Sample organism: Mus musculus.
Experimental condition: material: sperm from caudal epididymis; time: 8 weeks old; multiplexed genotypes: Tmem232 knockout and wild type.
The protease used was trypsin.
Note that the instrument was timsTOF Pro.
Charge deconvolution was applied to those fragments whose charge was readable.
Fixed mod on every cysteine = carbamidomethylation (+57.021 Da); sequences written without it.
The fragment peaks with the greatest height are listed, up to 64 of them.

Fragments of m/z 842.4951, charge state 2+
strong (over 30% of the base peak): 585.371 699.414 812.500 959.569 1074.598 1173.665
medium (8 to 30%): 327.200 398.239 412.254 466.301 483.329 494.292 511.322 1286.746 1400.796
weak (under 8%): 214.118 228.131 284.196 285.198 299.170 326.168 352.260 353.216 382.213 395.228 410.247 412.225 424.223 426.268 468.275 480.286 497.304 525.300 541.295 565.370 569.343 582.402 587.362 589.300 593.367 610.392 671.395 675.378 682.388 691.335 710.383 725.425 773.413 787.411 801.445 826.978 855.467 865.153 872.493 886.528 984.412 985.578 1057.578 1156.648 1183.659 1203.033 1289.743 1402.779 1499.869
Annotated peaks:
1074.598: y9
1173.665: y10
699.414: y6
959.569: y8
812.500: y7
585.371: y5
511.322: b5
494.292: b5-NH3
398.239: b4
483.329: a5
1286.746: y11
1400.796: y12
610.392: b6
682.388: y6-NH3
725.425: b7
872.493: b8
855.467: b8-NH3
593.367: b6-NH3
480.286: y8 2+
1057.578: y9-NH3
582.402: a6
214.118: internal VN
1156.648: y10-NH3
1499.869: y13
985.578: b9
284.196: b3
Suggested sequence: ALVNLVDFINPSIIR (99%)
Elemental formula: C78H130N20O21 | Calculated monoisotopic mass: 1682.9719 Da | Bonds covered: 9 of 14 | Neutral mass: 1682.976 Da